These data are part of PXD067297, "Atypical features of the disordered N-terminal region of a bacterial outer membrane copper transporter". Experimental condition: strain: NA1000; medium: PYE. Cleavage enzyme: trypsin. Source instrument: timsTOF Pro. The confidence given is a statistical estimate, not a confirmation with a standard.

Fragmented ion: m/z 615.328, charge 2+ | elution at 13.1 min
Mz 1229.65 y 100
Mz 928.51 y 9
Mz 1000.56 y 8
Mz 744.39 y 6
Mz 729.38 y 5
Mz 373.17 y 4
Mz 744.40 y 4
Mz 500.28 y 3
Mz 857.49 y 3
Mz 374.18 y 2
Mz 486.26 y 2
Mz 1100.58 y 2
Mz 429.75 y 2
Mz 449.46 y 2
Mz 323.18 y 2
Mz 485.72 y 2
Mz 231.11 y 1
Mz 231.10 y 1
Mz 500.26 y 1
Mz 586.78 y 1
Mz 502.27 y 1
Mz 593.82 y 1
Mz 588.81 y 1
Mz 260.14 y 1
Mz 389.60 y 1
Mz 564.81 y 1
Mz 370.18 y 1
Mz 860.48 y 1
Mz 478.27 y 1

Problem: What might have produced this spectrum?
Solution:
#1 TEAALKDTPGAR: firm, 99%

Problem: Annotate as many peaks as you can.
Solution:
- 231.10: b2
- 373.17: b4
- 486.26: b5
- 500.28: y10 2+
- 564.81: y11 2+
- 729.38: b7
- 744.40: y7
- 857.49: y8
- 928.51: y9
- 1229.65: parent

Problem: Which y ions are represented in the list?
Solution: y7, y8, y9, y10 and y11.

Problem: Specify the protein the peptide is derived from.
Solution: Cation/multidrug efflux pump acrB5 (acrB5, A0A0H3CCP7), residues 683 to 694.

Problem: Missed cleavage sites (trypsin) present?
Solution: The sequence shows 1: after K6.

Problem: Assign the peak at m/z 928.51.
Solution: m/z 928.51 is assigned as y9, that is, the last 9 residues (ALKDTPGAR), charge 1+.